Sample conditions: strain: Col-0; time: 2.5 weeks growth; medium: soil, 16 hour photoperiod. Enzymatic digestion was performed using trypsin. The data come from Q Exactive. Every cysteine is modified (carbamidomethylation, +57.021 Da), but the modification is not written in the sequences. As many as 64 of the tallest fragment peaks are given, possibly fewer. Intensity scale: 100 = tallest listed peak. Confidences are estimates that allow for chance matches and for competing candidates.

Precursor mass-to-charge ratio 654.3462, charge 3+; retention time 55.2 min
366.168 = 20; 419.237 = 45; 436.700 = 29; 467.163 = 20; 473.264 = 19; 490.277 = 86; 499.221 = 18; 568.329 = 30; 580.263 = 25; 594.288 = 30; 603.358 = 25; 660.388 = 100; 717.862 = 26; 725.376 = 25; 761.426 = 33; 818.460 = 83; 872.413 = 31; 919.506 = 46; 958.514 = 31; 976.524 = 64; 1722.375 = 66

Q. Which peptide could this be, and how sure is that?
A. DPNATIIM[Oxidation]LGTGTGIAPFR
Chance of being right: 0.99
Competing matches: n/a

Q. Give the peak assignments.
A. y(3) (419.237); y(4) (490.277); b(5) (499.221); b(6)-H2O (594.288); y(5) (603.358); y(6) (660.388); b(7) (725.376); y(7) (761.426); y(8) (818.460); b(8) (872.413); y(9) (919.506); y(10)-H2O (958.514); y(10) (976.524)

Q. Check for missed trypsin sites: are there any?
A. None.

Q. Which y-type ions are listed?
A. y3, y4, y5, y6, y7, y8, y9 and y10.

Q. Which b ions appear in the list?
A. b5, b7 and b8.

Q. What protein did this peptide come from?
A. Ferredoxin--NADP reductase, leaf isozyme 1, chloroplastic (LFNR1, Q9FKW6), residues 206 to 224; number of other genes with the same peptide: 4.